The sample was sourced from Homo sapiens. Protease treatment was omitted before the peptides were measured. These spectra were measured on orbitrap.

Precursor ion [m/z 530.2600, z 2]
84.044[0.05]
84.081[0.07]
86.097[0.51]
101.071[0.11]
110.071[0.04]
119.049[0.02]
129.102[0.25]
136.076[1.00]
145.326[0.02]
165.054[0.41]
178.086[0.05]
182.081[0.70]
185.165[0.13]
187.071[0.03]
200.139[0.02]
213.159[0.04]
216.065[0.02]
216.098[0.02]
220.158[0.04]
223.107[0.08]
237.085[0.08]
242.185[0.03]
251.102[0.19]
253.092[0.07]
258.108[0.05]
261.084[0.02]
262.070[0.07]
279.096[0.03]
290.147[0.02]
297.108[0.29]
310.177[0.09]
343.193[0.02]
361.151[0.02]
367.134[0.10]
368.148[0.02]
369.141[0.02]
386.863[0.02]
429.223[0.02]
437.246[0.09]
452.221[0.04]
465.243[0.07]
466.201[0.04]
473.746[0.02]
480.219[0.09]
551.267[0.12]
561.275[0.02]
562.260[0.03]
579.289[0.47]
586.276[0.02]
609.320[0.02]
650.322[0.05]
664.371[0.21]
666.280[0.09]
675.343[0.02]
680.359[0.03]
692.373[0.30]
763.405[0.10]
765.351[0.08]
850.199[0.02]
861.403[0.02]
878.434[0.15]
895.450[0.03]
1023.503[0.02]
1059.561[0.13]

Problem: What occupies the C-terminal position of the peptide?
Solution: The residue is tyrosine (Y).

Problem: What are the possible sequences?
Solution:
  IVDHNIADY, probability 0.99

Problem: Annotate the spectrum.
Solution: 86.10 is imm. L/I, 110.07 is imm. H, 136.08 is imm. Y, 182.08 is y1, 185.17 is a2, 187.07 is int. AD, 213.16 is b2, 253.09 is int. DH, 279.10 is y2-H2O, 290.15 is b5++, 297.11 is y2, 310.18 is b3-H2O, 367.13 is int. DHN, 368.15 is y3, 465.24 is b4, 466.20 is int. VDHN, 480.22 is int. DHNI, 561.28 is b5-H2O, 562.26 is b5-NH3, 579.29 is b5, 675.34 is b6-NH3, 692.37 is b6, 763.41 is b7, 861.40 is b8-NH3, 878.43 is b8

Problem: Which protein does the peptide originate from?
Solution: Pre-mRNA-processing-splicing factor 8 (PRPF8, Q6P2Q9), residues 1000 to 1008.